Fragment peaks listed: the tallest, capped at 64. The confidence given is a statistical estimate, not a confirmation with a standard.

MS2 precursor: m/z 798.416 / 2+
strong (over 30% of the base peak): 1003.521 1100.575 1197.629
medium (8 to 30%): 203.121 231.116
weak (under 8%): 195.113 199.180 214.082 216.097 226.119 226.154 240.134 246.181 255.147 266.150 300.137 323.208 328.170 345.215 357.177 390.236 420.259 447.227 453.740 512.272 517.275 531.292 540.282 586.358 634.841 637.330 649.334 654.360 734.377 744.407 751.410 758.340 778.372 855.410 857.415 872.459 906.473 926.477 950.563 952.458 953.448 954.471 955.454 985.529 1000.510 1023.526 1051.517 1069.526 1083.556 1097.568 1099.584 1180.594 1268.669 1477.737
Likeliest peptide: VMPAPPPKENAW[+31.9898]VK, probable
Mods: dioxidation on W12; Theoretical neutral mass: 1594.8177 Da; Share of listed intensity explained: 78%; Bond coverage: 9 of 13; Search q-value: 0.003; Protein: Eukaryotic translation initiation factor 4B (EIF4B, P23588); Protein positions: 473-486; Organism: Homo sapiens
Peak labels: 246.181 y2, 649.334 y5, 778.372 y6, 906.473 y7, 453.740 y7^2+, 1003.521 y8, 1100.575 y9, 1197.629 y10, 1268.669 y11, 634.841 y11^2+, 231.116 b2, 328.170 b3, 447.227 y3-NH3, 517.275 y4-H2O, 1083.556 y9-NH3, 1180.594 y10-NH3, 203.121 a2, 195.113 internal-PP, 226.154 internal-PK, 266.150 internal-PAP, 300.137 internal-MPA, 323.208 internal-PPK, 420.259 internal-PPPK, 540.282 internal-PKENA, 637.330 internal-PPKENA

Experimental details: This one is from Homo sapiens. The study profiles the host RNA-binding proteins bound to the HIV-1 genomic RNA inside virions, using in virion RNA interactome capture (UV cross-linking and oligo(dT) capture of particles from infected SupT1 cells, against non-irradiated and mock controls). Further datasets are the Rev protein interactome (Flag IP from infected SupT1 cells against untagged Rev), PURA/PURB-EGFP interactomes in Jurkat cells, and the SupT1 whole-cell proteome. The sample: strain: SupT1; material: Flag immunoprecipitate from cell lysate. Protease for the digest: trypsin. Recorded on Q Exactive. Charge deconvolution was applied to those fragments whose charge was readable.